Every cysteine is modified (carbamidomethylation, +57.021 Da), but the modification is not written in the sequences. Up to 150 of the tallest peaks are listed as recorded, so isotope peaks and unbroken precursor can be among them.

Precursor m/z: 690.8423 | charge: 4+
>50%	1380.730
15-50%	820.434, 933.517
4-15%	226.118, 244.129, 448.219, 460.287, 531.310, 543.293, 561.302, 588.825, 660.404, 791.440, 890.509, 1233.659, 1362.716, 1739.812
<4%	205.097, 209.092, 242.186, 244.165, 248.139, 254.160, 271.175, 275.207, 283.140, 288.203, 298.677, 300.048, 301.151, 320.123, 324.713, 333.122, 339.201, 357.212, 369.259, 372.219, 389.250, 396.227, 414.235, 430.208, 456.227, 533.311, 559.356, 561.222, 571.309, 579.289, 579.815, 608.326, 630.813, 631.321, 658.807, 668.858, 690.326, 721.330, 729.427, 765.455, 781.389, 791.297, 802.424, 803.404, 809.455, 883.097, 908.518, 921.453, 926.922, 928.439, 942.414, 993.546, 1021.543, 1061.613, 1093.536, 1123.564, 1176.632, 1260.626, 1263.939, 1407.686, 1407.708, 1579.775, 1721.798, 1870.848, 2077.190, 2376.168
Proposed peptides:
1. LVRPEVD[Dehydrated]VMCTAFHDNEETFLKK (confidence 30%)
2. LVRPE[Dehydrated]VDVMCTAFHDNEETFLKK (confidence 5%)
Neutral mass: 2759.340 Da
Marked peaks (best match): [(791.440, "b7"), (890.509, "b8"), (1739.812, "y14"), (1721.798, "y14-H2O"), (1870.848, "y15"), (1579.775, "y13"), (275.207, "y2"), (1021.543, "b9"), (1260.626, "y10"), (1123.564, "y9"), (1407.686, "y11"), (396.227, "b7^2+"), (926.922, "y15-H2O^2+"), (765.455, "y6"), (630.813, "y10^2+"), (883.097, "y22^3+"), (781.389, "y13-H2O^2+"), (369.259, "b3"), (339.201, "b6-NH3^2+")]

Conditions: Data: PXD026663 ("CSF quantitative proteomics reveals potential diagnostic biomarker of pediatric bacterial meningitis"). The sample under study is from Homo sapiens. Recorded for this sample: material: cerebrospinal fluid. Peptides were generated by digestion with trypsin. Instrument = Q Exactive. Note that fragments of known charge are reported as if singly charged.